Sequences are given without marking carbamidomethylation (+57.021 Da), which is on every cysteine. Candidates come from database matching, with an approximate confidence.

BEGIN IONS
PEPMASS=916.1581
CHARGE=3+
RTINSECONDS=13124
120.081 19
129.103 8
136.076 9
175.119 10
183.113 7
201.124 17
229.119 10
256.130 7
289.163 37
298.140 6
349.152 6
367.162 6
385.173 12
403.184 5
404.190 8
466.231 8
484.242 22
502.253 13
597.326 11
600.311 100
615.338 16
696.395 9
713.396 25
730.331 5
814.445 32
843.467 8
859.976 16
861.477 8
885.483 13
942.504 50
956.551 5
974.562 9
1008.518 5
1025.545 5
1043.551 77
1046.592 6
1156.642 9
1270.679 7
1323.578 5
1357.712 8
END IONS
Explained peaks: 120.081 (imm F), 175.119 (y1), 201.124 (a2), 229.119 (b2), 289.163 (y3), 298.140 (b3-H2O), 385.173 (b4-H2O), 403.184 (b4), 404.190 (y4), 484.242 (b5-H2O), 502.253 (b5), 597.326 (b6-H2O), 600.311 (y6), 615.338 (b6), 696.395 (b7-H2O), 713.396 (y7), 814.445 (y8), 843.467 (b8-H2O), 861.477 (b8), 885.483 (y9), 942.504 (y10), 956.551 (b9-H2O), 974.562 (b9), 1025.545 (y11-H2O), 1043.551 (y11), 1156.642 (y12), 1270.679 (y13), 1357.712 (y14)
Top candidate: EVSSVIVFLASDAASNITGATLPVDGGR
Match probability: 99%
PTMs: none; Calculated mass: 2745.4185 Da; Precursor mass error: +12.4 ppm; Share of listed intensity explained: 86%; Bond coverage: 18 of 27; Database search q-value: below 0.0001; Protein: Short-chain dehydrogenease/reductase 2 (692845, Q2F651); Protein positions: 226-253; Taxon: Bombyx mori; Order taken from the database: E1-V2, V7-F8, A10-A14, P23-V24

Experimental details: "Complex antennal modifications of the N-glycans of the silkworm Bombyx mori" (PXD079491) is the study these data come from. Origin (species): Bombyx mori. The protease used was trypsin. How were the spectra acquired? On Q Exactive HF, using HCD.